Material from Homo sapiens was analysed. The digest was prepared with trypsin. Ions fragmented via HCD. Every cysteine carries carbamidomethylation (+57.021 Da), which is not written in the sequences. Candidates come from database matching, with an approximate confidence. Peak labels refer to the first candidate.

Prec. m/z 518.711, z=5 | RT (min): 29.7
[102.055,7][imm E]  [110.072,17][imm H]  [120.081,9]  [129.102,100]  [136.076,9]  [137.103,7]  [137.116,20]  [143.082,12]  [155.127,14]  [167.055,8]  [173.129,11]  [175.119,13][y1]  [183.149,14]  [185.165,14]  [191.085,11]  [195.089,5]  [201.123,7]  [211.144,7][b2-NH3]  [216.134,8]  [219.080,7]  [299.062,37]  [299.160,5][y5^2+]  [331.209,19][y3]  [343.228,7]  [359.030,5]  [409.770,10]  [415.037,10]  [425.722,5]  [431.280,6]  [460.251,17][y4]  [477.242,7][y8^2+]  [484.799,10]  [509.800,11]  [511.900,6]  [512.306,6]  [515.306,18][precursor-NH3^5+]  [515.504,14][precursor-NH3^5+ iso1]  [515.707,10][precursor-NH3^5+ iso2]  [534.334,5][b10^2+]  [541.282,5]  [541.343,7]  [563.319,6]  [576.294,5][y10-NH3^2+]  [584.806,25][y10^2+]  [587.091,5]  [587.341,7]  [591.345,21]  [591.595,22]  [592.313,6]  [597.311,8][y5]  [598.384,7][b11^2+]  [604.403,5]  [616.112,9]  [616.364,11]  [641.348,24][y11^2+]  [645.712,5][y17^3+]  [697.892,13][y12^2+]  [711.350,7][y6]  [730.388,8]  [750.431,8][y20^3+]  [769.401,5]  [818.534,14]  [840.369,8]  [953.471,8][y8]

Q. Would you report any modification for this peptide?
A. No.

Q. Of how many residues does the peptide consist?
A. Number of residues: 23.

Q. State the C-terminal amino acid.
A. It is arginine (R).

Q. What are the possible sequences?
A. KVLGEKGKNIKIISKIENHEGVR (99%)

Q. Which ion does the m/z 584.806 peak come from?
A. The peak at m/z 584.806 is the ion y10^2+, which here means the last 10 residues (SKIENHEGVR), charge 2+.

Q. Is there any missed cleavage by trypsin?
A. 5, after K1, K6, K8, K11 and K15.